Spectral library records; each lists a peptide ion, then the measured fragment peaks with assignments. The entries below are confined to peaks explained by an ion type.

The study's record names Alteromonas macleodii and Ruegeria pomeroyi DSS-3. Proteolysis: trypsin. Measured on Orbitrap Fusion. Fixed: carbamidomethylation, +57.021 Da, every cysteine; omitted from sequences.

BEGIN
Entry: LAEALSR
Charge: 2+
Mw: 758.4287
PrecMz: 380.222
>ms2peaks
ion 157.134: 731 <a2+>
ion 158.093: 120 <y1-NH3+>
ion 173.092: 81 <internal AE-CO>
ion 173.129: 91 <internal LS-CO>
ion 175.119: 323 <y1+>
ion 185.129: 456 <b2+>
ion 201.087: 159 <internal AE>
ion 201.123: 77 <internal LS>
ion 245.124: 124 <y2-NH3+>
ion 254.150: 51 <internal ALS-H2O>
ion 262.151: 155 <y2+>
ion 272.125: 72 <internal AEA>
ion 272.161: 89 <internal ALS>
ion 314.172: 48 <b3+>
ion 358.209: 52 <y3-NH3+>
ion 375.236: 134 <y3+>
ion 446.273: 458 <y4+>
ion 557.302: 138 <y5-H2O+>
ion 575.317: 1000 <y5+>
ion 628.347: 55 <y6-H2O+>
ion 646.353: 777 <y6+>
END
Probability: 99%